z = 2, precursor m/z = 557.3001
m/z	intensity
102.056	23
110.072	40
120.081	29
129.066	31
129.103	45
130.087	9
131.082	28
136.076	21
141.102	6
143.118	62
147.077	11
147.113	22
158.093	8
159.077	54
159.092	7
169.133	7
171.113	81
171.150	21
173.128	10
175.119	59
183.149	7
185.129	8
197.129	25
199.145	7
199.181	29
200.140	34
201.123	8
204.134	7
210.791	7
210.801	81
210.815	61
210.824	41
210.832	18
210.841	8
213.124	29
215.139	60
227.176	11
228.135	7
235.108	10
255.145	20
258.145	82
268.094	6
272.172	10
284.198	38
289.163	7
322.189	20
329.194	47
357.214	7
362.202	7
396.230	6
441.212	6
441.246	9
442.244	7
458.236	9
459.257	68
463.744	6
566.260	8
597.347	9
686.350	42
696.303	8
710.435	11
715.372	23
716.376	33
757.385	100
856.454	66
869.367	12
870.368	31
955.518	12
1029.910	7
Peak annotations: 175.119 is y1+ | 272.172 is y2+ | 329.194 is y3+ | 458.236 is y4+ | 686.350 is y6+ | 757.385 is y7+ | 856.454 is y8+ | 955.518 is y9+ | 159.077 is b2+ | 258.145 is b3+ | 357.214 is b4+ | 158.093 is y1-NH3+ | 255.145 is y2-NH3+ | 441.212 is y4-NH3+ | 131.082 is a2+ | 102.056 is immonium E
Peptide: SAVVAEVEGPR
Estimated probability: 99%
PTMs: none; Formula: C47H80N14O17; Monoisotopic mass: 1112.5826 Da; Explained intensity: 33%; Cleavages seen: 8 of 10

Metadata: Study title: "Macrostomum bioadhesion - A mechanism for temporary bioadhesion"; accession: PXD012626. The sample is from Macrostomum lignano. Experimental condition: strain: DV1; material: tail tissue; extract: deglycosylated. Digestion: trypsin. These are HCD spectra acquired on Q Exactive.